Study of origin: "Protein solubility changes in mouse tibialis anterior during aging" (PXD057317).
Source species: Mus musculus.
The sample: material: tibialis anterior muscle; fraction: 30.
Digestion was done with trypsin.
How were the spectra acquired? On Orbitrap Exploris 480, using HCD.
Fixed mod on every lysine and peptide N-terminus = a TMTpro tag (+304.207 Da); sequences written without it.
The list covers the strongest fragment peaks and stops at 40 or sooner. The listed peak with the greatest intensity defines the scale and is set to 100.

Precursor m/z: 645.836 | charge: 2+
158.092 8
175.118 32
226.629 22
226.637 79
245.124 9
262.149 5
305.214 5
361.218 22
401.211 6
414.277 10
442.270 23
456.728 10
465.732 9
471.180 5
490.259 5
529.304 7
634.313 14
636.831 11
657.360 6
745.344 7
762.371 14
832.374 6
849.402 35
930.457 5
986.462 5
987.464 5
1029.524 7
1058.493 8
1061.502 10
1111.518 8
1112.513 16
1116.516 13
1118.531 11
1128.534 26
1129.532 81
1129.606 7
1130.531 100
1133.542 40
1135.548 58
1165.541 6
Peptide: HSQGSEVSR - 0.99
PTMs: only the fixed ones
Formula: C46[13C]7H88N16[15N]2O19
Theoretical neutral mass: 1289.6649 Da
Matched intensity: 34%
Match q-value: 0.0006
Organism: Mus musculus
Peak identities: 158.092 [y1-NH3+]; 175.118 [y1+]; 245.124 [y2-NH3+]; 262.149 [y2+]; 305.214 [tag ion]; 361.218 [y3+]; 401.211 [b5++]; 414.277 [a1+]; 442.270 [b1+]; 456.728 [b6-H2O++]; 465.732 [b6++]; 490.259 [y4+]; 529.304 [b2+]; 634.313 [y6+]; 636.831 [parent-H2O++]; 657.360 [b3+]; 745.344 [y7-NH3+]; 762.371 [y7+]; 832.374 [y8-NH3+]; 849.402 [y8+]; 930.457 [b6+]; 1029.524 [b7+]